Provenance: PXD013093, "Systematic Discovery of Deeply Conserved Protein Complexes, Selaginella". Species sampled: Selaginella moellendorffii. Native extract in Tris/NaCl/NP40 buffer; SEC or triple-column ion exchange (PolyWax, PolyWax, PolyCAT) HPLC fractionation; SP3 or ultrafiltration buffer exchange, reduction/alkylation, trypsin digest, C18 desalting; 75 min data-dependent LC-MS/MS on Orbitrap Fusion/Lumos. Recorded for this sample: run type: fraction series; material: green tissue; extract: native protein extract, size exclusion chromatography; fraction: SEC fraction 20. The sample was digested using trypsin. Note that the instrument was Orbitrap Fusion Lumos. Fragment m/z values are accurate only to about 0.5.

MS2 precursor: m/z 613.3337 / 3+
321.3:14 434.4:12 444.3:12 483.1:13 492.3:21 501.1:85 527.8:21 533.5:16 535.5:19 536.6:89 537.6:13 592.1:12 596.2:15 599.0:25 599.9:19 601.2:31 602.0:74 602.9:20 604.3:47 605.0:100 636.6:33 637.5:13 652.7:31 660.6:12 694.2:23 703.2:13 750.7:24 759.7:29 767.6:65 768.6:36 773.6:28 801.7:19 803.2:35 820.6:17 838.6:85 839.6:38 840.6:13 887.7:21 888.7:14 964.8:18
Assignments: 536.6 b9(2+), 838.6 y8, 501.1 b8(2+), 602.0 b10(2+), 767.6 y7, 839.6 y8 isotope, 768.6 y7 isotope, 803.2 b14(2+), 636.6 y6, 652.7 b11(2+), 759.7 b13(2+), 773.6 b6, 750.7 b13-H2O(2+), 694.2 b12-H2O(2+), 887.7 b7, 535.5 y5, 820.6 y8-H2O, 533.5 y10(2+), 888.7 b7 isotope, 321.3 y3, 637.5 y6 isotope, 703.2 b12(2+), 444.3 b7(2+), 434.4 y4, 660.6 b5
First choice: FRQDLINIAMTTLSSK
Posterior probability: 0.99
Modified residues: none; Calculated monoisotopic mass: 1836.9768 Da; Error: +1.4 ppm; Matched intensity: 68%; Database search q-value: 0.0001; Observed mass: 1836.979 Da; Order not shown by the fragments: F1-L5, S15-K16